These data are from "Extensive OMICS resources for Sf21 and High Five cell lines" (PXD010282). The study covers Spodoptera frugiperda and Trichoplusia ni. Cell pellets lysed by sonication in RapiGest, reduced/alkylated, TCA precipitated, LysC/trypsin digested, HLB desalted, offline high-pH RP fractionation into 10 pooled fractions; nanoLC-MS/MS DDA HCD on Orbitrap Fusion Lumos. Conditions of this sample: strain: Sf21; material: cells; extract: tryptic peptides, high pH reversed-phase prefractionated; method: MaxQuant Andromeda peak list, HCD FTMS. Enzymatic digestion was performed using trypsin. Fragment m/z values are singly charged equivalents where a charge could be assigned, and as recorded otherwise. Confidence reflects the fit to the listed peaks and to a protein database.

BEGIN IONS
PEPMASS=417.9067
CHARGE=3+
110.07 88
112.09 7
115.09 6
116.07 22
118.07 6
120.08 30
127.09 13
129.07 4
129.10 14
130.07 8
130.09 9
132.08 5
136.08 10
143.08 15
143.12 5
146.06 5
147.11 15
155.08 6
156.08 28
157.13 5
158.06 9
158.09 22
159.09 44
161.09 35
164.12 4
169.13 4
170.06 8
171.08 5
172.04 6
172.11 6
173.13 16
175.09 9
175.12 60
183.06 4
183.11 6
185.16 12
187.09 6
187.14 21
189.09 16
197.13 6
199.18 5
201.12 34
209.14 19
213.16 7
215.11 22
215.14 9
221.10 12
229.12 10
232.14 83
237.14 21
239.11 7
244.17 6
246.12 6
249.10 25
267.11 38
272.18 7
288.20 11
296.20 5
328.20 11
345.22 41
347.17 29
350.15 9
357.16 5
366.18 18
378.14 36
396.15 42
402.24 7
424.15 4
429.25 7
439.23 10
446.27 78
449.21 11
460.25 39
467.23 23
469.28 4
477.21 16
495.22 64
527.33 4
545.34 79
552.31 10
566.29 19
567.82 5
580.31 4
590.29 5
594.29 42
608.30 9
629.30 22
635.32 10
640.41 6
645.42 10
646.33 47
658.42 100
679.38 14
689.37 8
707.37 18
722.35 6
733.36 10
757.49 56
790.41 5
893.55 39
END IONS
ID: VEEHVIVTLGR
Reliability: 99%
Competing matches: -
Modifications: none; Calculated monoisotopic mass: 1250.6983 Da; Precursor error: -0.0 ppm
Peaks accounted for:
175.12	y1 +R
232.14	y2 +G
345.22	y3 +L
446.27	y4 +T
545.34	y5 +V
658.42	y6 +I
757.49	y7 +V
229.12	b2 +VE
495.22	b4 +EH
594.29	b5 +V
707.37	b6 +I
158.09	y1-17
215.11	y2-17
328.20	y3-17
429.25	y4-17
527.33	y5-18
640.41	y6-18
567.82	y10-18^2+
477.21	b4-18
689.37	b6-18
201.12	a2
467.23	a4
566.29	a5
679.38	a6
185.16	int. VI-28
187.14	int. TL-28
197.13	int. TL-18
209.14	int. HV-28
213.16	int. VI
215.14	int. TL
237.14	int. HV
239.11	int. EH-28
249.10	int. EH-18
267.11	int. EH
366.18	int. EHV
378.14	int. EEH-18
396.15	int. EEH
110.07	imm. H
112.09	imm. R-17